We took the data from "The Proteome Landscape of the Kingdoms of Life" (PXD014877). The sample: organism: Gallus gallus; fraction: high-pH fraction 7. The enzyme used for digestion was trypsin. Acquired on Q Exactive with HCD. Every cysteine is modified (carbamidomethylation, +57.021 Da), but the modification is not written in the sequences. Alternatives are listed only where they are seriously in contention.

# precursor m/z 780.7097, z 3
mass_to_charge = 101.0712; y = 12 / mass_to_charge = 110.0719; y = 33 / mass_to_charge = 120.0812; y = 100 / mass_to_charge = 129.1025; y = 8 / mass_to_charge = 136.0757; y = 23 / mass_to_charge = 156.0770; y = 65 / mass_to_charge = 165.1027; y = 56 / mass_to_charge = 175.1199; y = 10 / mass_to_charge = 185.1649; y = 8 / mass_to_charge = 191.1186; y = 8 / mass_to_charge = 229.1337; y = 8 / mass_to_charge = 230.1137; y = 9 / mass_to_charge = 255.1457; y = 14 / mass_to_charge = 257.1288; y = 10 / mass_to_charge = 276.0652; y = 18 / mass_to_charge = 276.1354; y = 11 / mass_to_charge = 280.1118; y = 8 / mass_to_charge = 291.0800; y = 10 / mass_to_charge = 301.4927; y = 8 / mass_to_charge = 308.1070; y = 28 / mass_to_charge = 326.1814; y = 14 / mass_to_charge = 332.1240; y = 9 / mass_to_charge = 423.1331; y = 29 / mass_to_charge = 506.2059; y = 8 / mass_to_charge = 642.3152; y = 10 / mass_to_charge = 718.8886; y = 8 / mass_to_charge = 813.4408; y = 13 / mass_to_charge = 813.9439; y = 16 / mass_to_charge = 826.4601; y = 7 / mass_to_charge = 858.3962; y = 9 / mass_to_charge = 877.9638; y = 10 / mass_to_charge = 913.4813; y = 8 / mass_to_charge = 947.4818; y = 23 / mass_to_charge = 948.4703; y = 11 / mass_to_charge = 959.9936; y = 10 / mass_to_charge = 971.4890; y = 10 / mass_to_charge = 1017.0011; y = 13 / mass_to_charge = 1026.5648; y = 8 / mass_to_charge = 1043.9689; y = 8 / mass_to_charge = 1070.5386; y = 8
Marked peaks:
120.0812 → imm. F
156.0770 → y1
110.0719 → imm. H
423.1331 → b3
308.1070 → b2
136.0757 → imm. Y
276.0652 → int CD
813.9439 → y15^2+ M+1
255.1457 → y2
326.1814 → y3
1017.0011 → y18^2+
813.4408 → y15^2+
101.0712 → imm. Q
877.9638 → y16^2+
280.1118 → a2
718.8886 → y13-NH3^2+
826.4601 → y7
Sequence: FCDYETAEQGLLSHHLLAVH - 90%
Modified residues: only the fixed ones
Intensity explained: 60%
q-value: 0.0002
Neutral mass: 2339.107 Da
Peptide ends: one end was not made by the enzyme